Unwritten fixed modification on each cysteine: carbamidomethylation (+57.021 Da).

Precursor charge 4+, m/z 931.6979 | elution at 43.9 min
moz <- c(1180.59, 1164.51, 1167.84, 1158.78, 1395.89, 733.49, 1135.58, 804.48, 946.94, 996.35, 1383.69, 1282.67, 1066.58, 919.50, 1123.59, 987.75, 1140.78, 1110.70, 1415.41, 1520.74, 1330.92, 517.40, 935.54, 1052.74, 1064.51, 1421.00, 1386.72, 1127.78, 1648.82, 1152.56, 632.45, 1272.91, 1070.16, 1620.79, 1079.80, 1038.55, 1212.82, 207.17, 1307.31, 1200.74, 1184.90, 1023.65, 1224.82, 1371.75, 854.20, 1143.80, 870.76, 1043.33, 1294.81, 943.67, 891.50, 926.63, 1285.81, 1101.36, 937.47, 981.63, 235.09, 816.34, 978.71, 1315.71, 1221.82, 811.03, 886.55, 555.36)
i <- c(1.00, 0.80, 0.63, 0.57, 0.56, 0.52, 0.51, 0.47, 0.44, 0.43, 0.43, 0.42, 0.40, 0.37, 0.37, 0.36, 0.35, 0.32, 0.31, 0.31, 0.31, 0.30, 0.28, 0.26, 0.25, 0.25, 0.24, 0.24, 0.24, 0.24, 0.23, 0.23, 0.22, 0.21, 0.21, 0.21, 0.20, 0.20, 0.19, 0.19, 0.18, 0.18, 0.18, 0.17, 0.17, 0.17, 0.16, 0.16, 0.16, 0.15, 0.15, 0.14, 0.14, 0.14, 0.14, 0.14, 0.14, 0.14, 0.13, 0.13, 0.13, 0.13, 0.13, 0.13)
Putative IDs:
1. AYAAEREQFGGPIDDIQTIQHTFAEMATDISAAR, firm, 99%
PTMs: none | Theoretical neutral mass: 3722.7635 Da | Explained intensity: 56% | Backbone bonds with an ion: 20 of 33 | Neutral mass: 3722.762 Da
Labelled peaks:
- 207.17: a2
- 235.09: b2
- 517.40: y5
- 632.45: y6
- 733.49: y7
- 804.48: y8
- 811.03: b15++
- 891.50: a8
- 919.50: b8
- 935.54: y9
- 978.71: y27+++
- 996.35: y18++
- 1038.55: b19++ or a9
- 1052.74: y19++
- 1064.51: y10
- 1066.58: b9
- 1070.16: b29+++
- 1123.59: b10
- 1135.58: y11
- 1152.56: a11
- 1167.84: y21++
- 1180.59: b11
- 1212.82: b22-H2O++
- 1221.82: b22++
- 1272.91: y23++
- 1282.67: y12
- 1330.92: b24++
- 1383.69: y13
- 1520.74: y14
- 1620.79: b15
- 1648.82: y15

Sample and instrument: The sample: run type: fraction series; organism: Candidatus Nanohaloarchaeum antarcticus with Halorubrum lacusprofundi (enrichment co-culture); material: cells (whole cell protein extract); extract: SDS-PAGE gel slice, in-gel trypsin digest; fraction: gel slice below 52 kDa. The peptides result from digestion with trypsin. Measurements were performed with Orbitrap Fusion Lumos as the instrument. Fragment masses are of low resolution, good to about 0.5 m/z.